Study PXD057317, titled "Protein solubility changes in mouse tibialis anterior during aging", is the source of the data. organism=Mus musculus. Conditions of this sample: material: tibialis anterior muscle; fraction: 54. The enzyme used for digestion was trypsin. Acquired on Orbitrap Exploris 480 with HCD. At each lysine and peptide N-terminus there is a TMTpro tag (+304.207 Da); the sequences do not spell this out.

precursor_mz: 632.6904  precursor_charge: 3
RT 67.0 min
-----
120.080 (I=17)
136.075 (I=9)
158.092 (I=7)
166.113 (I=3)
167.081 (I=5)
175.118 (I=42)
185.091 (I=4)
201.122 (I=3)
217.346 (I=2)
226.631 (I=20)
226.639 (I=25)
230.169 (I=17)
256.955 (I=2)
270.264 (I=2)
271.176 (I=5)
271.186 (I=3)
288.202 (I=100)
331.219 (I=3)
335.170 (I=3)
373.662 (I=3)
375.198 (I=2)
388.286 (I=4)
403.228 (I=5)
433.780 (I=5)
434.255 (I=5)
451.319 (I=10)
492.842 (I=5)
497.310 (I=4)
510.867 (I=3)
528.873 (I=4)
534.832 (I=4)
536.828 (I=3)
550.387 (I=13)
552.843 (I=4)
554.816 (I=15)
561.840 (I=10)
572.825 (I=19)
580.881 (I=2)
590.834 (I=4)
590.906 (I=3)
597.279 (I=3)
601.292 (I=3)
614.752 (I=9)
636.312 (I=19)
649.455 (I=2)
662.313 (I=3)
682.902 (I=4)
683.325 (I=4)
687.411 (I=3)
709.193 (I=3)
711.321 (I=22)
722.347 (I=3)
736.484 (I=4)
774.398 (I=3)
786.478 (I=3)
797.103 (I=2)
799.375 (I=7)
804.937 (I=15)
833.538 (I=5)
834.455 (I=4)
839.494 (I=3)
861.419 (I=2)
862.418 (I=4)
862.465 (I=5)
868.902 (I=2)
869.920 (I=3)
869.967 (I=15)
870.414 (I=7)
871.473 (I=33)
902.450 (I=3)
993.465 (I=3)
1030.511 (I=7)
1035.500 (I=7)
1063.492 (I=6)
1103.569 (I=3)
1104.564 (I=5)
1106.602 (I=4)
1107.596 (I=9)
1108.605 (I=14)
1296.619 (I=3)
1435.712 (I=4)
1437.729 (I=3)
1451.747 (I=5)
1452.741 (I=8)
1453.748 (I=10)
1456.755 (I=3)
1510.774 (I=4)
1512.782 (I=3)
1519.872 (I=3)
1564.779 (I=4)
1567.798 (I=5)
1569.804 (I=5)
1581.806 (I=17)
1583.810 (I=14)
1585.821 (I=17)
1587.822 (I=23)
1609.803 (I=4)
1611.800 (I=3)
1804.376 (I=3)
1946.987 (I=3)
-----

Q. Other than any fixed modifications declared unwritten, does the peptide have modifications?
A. No, nothing to report.

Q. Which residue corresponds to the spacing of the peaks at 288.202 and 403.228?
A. The residue matching the gap of 115.026 is aspartate (D), residue mass 115.027.

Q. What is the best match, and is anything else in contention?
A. EKQQLEEDLR [secure]

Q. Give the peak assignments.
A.
| m/z | ion |
|---|---|
| 175.118 | y1 |
| 288.202 | y2 |
| 403.228 | y3 |
| 774.398 | y6 |
| 902.450 | y7 |
| 1030.511 | y8 |
| 434.255 | b1 |
| 433.780 | b2++ |
| 561.840 | b4++ |
| 682.902 | b6++ |
| 804.937 | b8++ |
| 158.092 | y1-NH3 |
| 271.176 | y2-NH3 |